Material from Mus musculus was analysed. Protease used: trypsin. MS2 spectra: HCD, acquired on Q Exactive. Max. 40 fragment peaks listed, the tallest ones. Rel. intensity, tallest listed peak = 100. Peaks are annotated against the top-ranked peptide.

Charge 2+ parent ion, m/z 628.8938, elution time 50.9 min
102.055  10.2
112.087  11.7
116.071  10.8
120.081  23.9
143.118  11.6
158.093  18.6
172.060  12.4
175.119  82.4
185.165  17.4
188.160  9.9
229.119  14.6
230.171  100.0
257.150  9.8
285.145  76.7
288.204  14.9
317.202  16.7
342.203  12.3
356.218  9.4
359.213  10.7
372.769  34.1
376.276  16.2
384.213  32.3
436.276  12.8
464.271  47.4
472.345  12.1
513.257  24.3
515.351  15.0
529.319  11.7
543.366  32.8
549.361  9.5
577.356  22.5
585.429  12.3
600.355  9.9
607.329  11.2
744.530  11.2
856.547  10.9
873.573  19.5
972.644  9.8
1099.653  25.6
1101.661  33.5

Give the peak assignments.
* 175.119 = y1 +R
* 744.530 = y4 +VLK(+229.16)
* 372.769 = y4 2+
* 873.573 = y5 +E
* 972.644 = y6 +V
* 543.366 = y7 2+ +L
* 172.060 = b1 +(+42.01)-E
* 285.145 = b2 +L
* 384.213 = b3 +V
* 513.257 = b4 +E
* 158.093 = y1-NH3
* 515.351 = y2-NH3
* 856.547 = y5-NH3
* 257.150 = a2
* 356.218 = a3
* 229.119 = internal-VE
* 342.203 = internal-LVE
* 102.055 = immonium E
* 112.087 = immonium R-NH3
* 230.171 = cleaved tag

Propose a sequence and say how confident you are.
#1 (+42.01)-ELVEVLK(+229.16)R | 99%

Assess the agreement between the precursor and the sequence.
By calculation the m/z is 628.8924, which means an error of +2.2 ppm.

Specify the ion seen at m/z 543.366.
The peak at m/z 543.366 belongs to y7 2+, i.e. the last 7 residues (LVEVLKR), charge 2+.

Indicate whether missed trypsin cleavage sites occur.
1 (after K7).